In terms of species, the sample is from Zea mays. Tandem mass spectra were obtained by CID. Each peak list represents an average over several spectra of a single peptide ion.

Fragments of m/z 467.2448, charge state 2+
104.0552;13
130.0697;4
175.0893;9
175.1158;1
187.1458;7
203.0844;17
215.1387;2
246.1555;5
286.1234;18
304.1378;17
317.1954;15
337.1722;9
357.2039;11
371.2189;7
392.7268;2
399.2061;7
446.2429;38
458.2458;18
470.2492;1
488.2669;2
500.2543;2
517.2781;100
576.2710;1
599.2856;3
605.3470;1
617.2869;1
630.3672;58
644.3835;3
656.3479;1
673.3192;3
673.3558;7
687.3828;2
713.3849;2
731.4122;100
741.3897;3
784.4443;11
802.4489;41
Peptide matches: {"MATLAEAAR": 0.99}
Modified residues: none; Formula: C38H68N12O13S; Share of listed intensity explained: 93%
Fragment ions: 175.12 [y(1)], 246.16 [y(2)], 317.20 [y(3)], 446.24 [y(4)], 517.28 [y(5)], 630.37 [y(6)], 731.41 [y(7)], 802.45 [y(8)], 203.08 [b(2)], 304.14 [b(3)], 488.27 [b(5)], 617.29 [b(6)], 500.25 [y(5)-NH3], 713.38 [y(7)-H2O], 357.20 [y(7)-H2O 2+], 784.44 [y(8)-H2O], 392.73 [y(8)-H2O 2+], 286.12 [b(3)-H2O], 399.21 [b(4)-H2O], 470.25 [b(5)-H2O], 599.29 [b(6)-H2O], 741.39 [b(8)-H2O], 175.09 [a(2)], 458.25 [parent-H2O 2+], 187.15 [internal TL-CO], 215.14 [internal TL], 104.06 [immonium M]